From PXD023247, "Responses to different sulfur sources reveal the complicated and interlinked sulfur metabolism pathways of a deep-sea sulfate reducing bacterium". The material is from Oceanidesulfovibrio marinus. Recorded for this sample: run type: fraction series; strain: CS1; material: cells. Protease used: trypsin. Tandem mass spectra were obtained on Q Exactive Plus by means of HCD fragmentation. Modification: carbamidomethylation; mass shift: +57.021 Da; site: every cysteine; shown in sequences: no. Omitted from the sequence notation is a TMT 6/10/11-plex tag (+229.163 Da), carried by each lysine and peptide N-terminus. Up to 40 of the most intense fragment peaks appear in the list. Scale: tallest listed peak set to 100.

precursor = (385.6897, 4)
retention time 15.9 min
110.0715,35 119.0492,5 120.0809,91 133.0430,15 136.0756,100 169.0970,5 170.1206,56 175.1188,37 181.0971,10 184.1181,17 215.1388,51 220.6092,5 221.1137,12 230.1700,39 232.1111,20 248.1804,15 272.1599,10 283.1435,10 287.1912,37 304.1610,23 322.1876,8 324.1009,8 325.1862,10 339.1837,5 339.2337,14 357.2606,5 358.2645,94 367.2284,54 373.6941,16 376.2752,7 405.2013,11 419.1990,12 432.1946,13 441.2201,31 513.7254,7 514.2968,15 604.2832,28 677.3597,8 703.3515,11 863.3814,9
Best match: HFYCVYHER - firm
Modifications: only the fixed ones | Elemental formula: C68[13C]4H99N18[15N]O17S | Theoretical neutral mass: 1538.7292 Da | Precursor mass error: +0.3 ppm | Explained intensity: 61% | Bonds covered: 8 of 8 | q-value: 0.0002 | Neutral mass: 1538.730 Da
Assignments:
110.0715,35[immonium H] 119.0492,5[?] 120.0809,91[immonium F] 133.0430,15[immonium C(cam)] 136.0756,100[immonium Y] 169.0970,5[?] 170.1206,56[?] 175.1188,37[y1] 181.0971,10[?] 184.1181,17[b1^2+] 215.1388,51[?] 220.6092,5[?] 221.1137,12[y3^2+] 230.1700,39[tag ion] 232.1111,20[?] 248.1804,15[?] 272.1599,10[?] 283.1435,10[?] 287.1912,37[?] 304.1610,23[y2] 322.1876,8[?] 324.1009,8[int YC] 325.1862,10[?] 339.1837,5[b3^2+] 339.2337,14[a1] 357.2606,5[?] 358.2645,94[?] 367.2284,54[b1] 373.6941,16[?] 376.2752,7[?] 405.2013,11[?] 419.1990,12[b4^2+] 432.1946,13[y6^2+] 441.2201,31[y3] 513.7254,7[y7^2+] 514.2968,15[b2] 604.2832,28[y4] 677.3597,8[b3] 703.3515,11[y5] 863.3814,9[y6]